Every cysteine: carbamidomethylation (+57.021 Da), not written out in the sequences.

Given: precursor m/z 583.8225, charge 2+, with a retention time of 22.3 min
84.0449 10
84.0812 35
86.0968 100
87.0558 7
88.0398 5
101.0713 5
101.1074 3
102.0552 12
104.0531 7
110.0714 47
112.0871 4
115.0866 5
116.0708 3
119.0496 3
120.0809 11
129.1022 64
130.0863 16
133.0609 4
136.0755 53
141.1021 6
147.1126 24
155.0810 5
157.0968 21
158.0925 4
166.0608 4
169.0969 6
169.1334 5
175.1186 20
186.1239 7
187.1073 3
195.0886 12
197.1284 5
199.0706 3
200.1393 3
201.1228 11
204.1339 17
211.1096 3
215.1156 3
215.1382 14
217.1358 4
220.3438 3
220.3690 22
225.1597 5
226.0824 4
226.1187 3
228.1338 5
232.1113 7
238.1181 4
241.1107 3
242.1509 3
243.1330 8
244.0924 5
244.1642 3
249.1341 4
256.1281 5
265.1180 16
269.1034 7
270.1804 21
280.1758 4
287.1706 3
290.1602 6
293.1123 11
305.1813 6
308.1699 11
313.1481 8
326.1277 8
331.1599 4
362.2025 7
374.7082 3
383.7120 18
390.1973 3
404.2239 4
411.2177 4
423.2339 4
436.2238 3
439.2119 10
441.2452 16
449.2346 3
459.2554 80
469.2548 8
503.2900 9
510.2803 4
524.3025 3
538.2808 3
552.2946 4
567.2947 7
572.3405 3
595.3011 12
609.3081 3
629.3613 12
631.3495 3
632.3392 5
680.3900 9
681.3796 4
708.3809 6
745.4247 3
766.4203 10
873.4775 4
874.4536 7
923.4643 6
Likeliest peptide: GVLMHGIPGTGK
Certainty: 99%
PTMs: none
Precursor error: +2.3 ppm
Matched intensity: 60%
Backbone bonds with an ion: 10 of 11
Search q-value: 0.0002
Organism: Plasmodium falciparum
Annotation:
84.0812  imm. K-NH3
86.0968  imm. L/I
101.1074  imm. K
104.0531  imm. M
110.0714  imm. H
129.1022  a2
130.0863  y1-NH3
147.1126  y1
155.0810  int PG
157.0968  b2
186.1239  y2-H2O
187.1073  y2-NH3
195.0886  int HG
204.1339  y2
238.1181  int PGT-H2O
256.1281  int PGT
270.1804  b3
287.1706  y3-H2O
305.1813  y3
308.1699  int HGI
313.1481  int PGTG
326.1277  int MHG
362.2025  y4
374.7082  y8-H2O^2+
383.7120  y8^2+
439.2119  int LMHG
441.2452  y5-H2O
449.2346  y9^2+
459.2554  y5
538.2808  b5
572.3405  y6
595.3011  b6
629.3613  y7
680.3900  a7
708.3809  b7
766.4203  y8

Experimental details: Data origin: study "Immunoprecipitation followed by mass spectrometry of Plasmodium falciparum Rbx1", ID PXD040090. Derived from Plasmodium falciparum 3D7. Sample conditions: genotype: episomal PfRbx1-myc expression; treatment: Myc-Trap immunoprecipitation; extract: anti-Myc immunoprecipitate eluate. Cleaved with trypsin. Instrument = Q Exactive HF; fragmentation = HCD.